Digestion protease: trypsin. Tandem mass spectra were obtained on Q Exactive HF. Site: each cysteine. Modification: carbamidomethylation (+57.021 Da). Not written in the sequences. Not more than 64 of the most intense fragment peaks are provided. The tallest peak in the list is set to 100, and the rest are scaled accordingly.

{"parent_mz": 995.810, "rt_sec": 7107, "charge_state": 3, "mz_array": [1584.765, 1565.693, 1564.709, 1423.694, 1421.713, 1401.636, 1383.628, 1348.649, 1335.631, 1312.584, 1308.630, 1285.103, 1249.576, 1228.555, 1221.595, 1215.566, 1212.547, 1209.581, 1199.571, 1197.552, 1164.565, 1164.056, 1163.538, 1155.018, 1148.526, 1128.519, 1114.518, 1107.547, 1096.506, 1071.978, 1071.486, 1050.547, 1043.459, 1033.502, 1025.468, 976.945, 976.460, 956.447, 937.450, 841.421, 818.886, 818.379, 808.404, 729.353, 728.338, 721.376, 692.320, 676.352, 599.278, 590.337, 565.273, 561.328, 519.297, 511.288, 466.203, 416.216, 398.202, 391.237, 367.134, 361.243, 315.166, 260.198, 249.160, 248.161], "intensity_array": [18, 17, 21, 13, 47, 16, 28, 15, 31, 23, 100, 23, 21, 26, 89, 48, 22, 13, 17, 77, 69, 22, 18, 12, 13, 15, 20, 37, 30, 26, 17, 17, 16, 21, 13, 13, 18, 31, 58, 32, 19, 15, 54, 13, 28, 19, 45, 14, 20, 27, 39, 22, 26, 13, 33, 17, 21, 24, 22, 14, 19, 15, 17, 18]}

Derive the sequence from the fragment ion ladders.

For the precursor at m/z 995.810 in charge state 3+, the neutral mass is 2984.408 Da.

y series, read from the C-terminus, starting from water plus a proton (19.018):
y2 260.198: +241.180 = a gap consistent with K + L/I
y3 391.237: +131.039 = M
y4 519.297: +128.060 = Q
y5 590.337: +71.040 = A
y6 721.376: +131.039 = M
y7 808.404: +87.028 = S
y8 937.450: +129.046 = E
y9 1050.547: +113.097 = L/I
y? 1221.595: +171.048 = a gap consistent with G + N
y? 1308.630: +87.035 = S
y? 1421.713: +113.083 = L/I
y? 1584.765: +163.052 = Y
Last y ion to whole peptide (MH+): 1400.65 = unidentified residues

b ions in order from the N-terminus, measured from a proton (1.007):
b? 367.134: +366.127 = unidentified residues
b? 466.203: +99.069 = V
b? 565.273: +99.070 = V
b? 728.338: +163.065 = Y
b? 841.421: +113.083 = L/I
b? 956.447: +115.026 = D
b? 1114.518: +158.071 = a gap consistent with A + S, or G + T
b? 1215.566: +101.048 = T
b? 1401.636: +186.070 = W
b? 1564.709: +163.073 = Y

Sequence with mass gaps: <gap 366.127>VVYLD<gap 158.071>TWYLS<gap 171.048>LESMAQM<gap 241.180>. Any L could be I.

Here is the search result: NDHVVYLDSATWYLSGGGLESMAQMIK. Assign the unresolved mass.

366.127 Da is NDH, whose residues add up to 366.129.
158.071 Da is SA, whose residues add up to 158.069.
171.048 Da is GGG, whose residues add up to 171.064.
241.180 Da is IK, whose residues add up to 241.179.
Its calculated mass is 2984.405 Da, and the precursor gives 2984.408.

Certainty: very strong, 99%
Peak labels: y2 260.198; y3 391.237; y4 519.297; y5 590.337; y6 721.376; y7 808.404; y8 937.450; y9 1050.547; y10 1107.547; y11 1164.565; y12 1221.595; y13 1308.630; y14 1421.713; y15 1584.765; b3 367.134; b4 466.203; b5 565.273; b6 728.338; b7 841.421; b8 956.447; b10 1114.518; b11 1215.566; b12 1401.636; b13 1564.709; y9-NH3 1033.502; b9-H2O 1025.468; b10-H2O 1096.506; b11-H2O 1197.552; b11-H2O++ 599.278; b12-H2O 1383.628; b12-H2O++ 692.320; internal LSGG 315.166